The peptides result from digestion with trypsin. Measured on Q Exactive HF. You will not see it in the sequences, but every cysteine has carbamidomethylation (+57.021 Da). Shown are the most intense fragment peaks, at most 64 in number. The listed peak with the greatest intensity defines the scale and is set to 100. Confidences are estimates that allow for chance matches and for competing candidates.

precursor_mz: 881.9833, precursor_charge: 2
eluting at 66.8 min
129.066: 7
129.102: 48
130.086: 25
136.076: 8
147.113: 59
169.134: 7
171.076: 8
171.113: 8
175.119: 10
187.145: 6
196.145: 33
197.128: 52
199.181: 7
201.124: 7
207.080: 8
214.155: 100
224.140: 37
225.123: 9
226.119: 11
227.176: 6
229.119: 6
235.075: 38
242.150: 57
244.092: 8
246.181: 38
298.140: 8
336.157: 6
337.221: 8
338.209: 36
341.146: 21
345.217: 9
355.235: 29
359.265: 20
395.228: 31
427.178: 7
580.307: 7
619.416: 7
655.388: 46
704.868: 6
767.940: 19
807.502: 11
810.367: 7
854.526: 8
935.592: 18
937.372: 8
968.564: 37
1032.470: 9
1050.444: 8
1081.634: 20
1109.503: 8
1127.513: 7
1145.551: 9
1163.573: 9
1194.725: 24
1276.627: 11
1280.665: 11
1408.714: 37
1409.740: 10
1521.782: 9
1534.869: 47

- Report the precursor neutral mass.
  1761.952 Da, which is the difference m/z − 1.00728 multiplied by 2.

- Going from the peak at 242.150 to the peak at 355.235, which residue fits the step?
  The gap equals 113.085 and corresponds to leucine or isoleucine (L/I), which has a residue mass of 113.084.

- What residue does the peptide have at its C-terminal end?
  That is lysine (K).

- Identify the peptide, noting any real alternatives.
  QLLGADDDKSTFLLVK - confident, 99%

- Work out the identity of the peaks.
  129.07 int. GA, 129.10 y1-H2O, 130.09 y1-NH3, 147.11 y1, 171.11 int. LG, 199.18 int. LL-CO, 214.16 a2, 224.14 b2-H2O, 225.12 b2-NH3, 227.18 int. LL, 242.15 b2, 244.09 int. GAD, 246.18 y2, 336.16 int. STF, 337.22 b3-H2O, 338.21 b3-NH3, 355.24 b3, 359.27 y3, 395.23 b4-NH3, 580.31 b6-H2O, 619.42 y5, 704.87 y13++, 807.50 y7, 810.37 b8-H2O, 935.59 y8, 1127.51 b11-NH3, 1280.67 y11, 1408.71 y13

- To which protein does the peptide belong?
  Putative ABC transport system permease protein (SAMN04488557_2896, A0A1I7NQE3, Hyphomicrobium facile), residues 194 to 209.